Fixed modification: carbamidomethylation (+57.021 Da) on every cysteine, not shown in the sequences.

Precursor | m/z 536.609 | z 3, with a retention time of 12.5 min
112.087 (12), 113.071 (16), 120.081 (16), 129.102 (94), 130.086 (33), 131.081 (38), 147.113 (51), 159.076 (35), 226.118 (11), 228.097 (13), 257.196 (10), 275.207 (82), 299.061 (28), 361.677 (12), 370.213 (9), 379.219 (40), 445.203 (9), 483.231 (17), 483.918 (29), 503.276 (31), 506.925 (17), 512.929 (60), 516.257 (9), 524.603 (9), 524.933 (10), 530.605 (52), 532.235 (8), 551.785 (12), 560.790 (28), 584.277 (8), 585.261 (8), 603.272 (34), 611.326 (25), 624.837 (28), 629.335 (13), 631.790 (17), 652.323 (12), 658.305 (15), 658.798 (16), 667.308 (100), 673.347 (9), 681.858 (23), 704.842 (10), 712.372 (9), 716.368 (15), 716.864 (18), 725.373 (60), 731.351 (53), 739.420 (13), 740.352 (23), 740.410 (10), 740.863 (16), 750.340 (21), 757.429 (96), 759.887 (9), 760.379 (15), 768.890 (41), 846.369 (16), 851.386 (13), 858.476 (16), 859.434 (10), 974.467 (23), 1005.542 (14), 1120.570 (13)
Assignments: 667.308 b12^2, 757.429 y6, 129.102 y1-18, 275.207 y2, 725.373 y12^2, 512.929 y13^3, 731.351 b13^2, 530.605 precursor-18^3, 147.113 y1, 768.890 y13^2, 379.219 y6^2, 131.081 a2, 159.076 b2, 603.272 b6, 130.086 y1-17, 503.276 y8^2, 483.918 y12^3, 624.837 y10^2, 560.790 y9^2, 611.326 internal-PNRDK, 681.858 y11^2, 750.340 b7, 716.864 y12-17^2, 483.231 internal-PNRD, 658.798 b12-17^2, 858.476 y7, 120.081 immonium F, 716.368 y12-18^2, 760.379 y13-17^2, 658.305 b12-18^2, 1005.542 y8, 1120.570 y9, 228.097 b3-18, 851.386 b8, 739.420 y6-18, 551.785 y9-18^2, 112.087 immonium R-17, 257.196 y2-18, 740.410 y6-17, 370.213 y6-18^2, 673.347 y11-17^2, 445.203 internal-SNKD, 759.887 y13-18^2, 585.261 b6-18
First choice: ASSNKDFTPNRDKK
Confidence: near certain
Modifications: none
Molecular formula: C67H110N22O24
Calculated monoisotopic mass: 1606.8063 Da
Intensity explained: 83%
Precursor neutral mass: 1606.805 Da

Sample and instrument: Material from Homo sapiens was analysed. Experimental condition: strain: HEK293T; material: cells. Peptides were produced with trypsin as the protease. Fragmentation was carried out by HCD.